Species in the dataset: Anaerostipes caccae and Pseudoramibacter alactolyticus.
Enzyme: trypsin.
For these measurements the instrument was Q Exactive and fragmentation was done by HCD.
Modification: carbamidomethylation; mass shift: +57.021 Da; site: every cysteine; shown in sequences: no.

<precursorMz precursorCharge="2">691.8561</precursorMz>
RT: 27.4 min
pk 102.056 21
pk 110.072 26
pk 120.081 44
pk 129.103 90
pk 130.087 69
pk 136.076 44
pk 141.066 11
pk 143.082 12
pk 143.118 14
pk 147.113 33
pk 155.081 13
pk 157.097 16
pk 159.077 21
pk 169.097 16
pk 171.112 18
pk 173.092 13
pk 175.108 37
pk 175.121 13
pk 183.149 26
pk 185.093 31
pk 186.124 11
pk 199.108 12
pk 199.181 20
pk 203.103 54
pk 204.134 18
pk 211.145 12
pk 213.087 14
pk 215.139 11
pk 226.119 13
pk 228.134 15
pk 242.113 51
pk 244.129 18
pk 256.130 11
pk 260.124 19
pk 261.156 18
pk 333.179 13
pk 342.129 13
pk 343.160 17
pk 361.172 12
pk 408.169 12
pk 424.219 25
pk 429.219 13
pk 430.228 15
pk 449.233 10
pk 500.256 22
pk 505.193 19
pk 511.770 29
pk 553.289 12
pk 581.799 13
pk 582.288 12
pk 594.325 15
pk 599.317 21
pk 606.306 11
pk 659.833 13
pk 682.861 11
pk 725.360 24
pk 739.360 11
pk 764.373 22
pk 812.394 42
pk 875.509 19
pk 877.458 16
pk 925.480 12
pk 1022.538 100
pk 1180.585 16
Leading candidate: TTGTPISMAVYNK, 0.99
PTMs: none; Elemental formula: C60H99N15O20S; Error: +4.7 ppm; Matched intensity: 65%; Backbone bonds with an ion: 10 of 12; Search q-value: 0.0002; Taxon: Anaerostipes caccae; Neutral mass: 1381.698 Da; Stretches of unproven order: A9-V10
What each peak is:
1022.54  y9
129.10  y1-H2O
130.09  y1-NH3
203.10  b2
242.11  b3-H2O
136.08  imm. Y
812.39  y7
175.11  a2
147.11  y1
185.09  b2-H2O
511.77  y9++
183.15  internal PI-CO
424.22  y3
725.36  y6
500.26  internal PISMA
159.08  internal TG
260.12  b3
261.16  y2
244.13  y2-NH3
171.11  internal AV
343.16  b4-H2O
594.33  y5
143.12  internal AV-CO
581.80  y11-H2O++
429.22  internal PISM
333.18  a4
211.15  internal PI
925.48  y8
361.17  b4
582.29  y11-NH3++
199.11  internal TP
141.07  internal TG-H2O
256.13  internal GTP